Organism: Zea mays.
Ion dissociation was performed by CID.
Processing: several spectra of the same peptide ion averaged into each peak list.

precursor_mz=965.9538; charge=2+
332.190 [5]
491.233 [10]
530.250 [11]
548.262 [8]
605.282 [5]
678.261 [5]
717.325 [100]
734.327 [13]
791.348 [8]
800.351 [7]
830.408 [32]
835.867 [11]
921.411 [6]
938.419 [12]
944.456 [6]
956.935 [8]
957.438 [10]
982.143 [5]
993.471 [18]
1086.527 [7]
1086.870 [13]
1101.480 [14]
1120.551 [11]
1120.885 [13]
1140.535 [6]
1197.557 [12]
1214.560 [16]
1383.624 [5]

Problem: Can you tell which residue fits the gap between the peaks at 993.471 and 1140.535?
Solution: Measured gap 147.064 versus residue mass 147.068: a match to phenylalanine (F).

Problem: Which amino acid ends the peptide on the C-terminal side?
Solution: Arginine [R].

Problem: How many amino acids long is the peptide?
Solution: It contains 17 residues.

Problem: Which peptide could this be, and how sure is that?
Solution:
1. FIASEGEGFYLPEGMQR - 0.99

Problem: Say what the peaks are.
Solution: b(3) at 332.19 | y(4) at 491.23 | b(5)-H2O at 530.25 | b(5) at 548.26 | b(6) at 605.28 | y(6) at 717.33 | b(7) at 734.33 | b(8) at 791.35 | y(14)(2+) at 800.35 | y(7) at 830.41 | y(15)(2+) at 835.87 | b(9) at 938.42 | precursor-H2O(2+) at 956.94 | precursor-NH3(2+) at 957.44 | y(8) at 993.47 | b(10) at 1101.48 | y(9) at 1140.54 | y(10) at 1197.56 | b(11) at 1214.56 | y(12) at 1383.62

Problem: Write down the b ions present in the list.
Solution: b3, b5, b6, b7, b8, b9, b10 and b11.

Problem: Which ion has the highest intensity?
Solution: m/z 717.325: y(6), the last 6 residues (PEGMQR), charge 1+.

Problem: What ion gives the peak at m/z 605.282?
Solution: The peak at m/z 605.282 is assigned to b(6), which represents the first 6 residues (FIASEG), charge 1+.

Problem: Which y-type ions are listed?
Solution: y4, y6, y7, y8, y9, y10, y12, y14 and y15.